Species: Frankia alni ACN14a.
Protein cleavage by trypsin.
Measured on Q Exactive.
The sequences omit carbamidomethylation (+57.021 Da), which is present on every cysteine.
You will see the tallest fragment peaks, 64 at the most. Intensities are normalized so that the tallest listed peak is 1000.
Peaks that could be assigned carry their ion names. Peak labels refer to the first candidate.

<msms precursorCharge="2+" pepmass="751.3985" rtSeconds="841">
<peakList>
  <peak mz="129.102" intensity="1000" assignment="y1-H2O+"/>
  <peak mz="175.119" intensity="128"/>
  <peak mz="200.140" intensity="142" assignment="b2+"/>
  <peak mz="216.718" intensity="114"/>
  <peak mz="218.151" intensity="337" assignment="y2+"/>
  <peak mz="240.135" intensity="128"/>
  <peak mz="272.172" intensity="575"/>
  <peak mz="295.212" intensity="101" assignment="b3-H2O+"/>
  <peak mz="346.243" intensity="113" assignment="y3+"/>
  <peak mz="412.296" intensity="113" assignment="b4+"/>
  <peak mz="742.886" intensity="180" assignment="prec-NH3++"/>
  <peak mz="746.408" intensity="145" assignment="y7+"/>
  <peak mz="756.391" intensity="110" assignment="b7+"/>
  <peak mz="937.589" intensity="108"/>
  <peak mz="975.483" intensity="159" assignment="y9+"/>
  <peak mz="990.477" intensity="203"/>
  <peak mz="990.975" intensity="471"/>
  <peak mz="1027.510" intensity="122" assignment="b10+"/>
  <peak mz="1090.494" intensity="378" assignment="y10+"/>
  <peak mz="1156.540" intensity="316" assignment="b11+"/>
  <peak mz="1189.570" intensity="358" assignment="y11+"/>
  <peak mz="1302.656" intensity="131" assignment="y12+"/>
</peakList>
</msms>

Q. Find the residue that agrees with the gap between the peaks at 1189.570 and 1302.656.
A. A residue mass of 113.084, that of leucine or isoleucine (L/I), matches the observed gap of 113.086.

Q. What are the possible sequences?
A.
1. KALVDNDGDVEKAK [secure]

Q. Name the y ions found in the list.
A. y2, y3, y7, y9, y10, y11 and y12.

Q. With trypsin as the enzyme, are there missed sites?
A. After K1 and K12; 2 in total.

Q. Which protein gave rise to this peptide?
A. Elongation factor Ts (tsf, Q0RDQ5), residues 25 to 38.

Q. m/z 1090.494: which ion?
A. m/z 1090.494 corresponds to y10+, i.e. the last 10 residues (DNDGDVEKAK), charge 1+.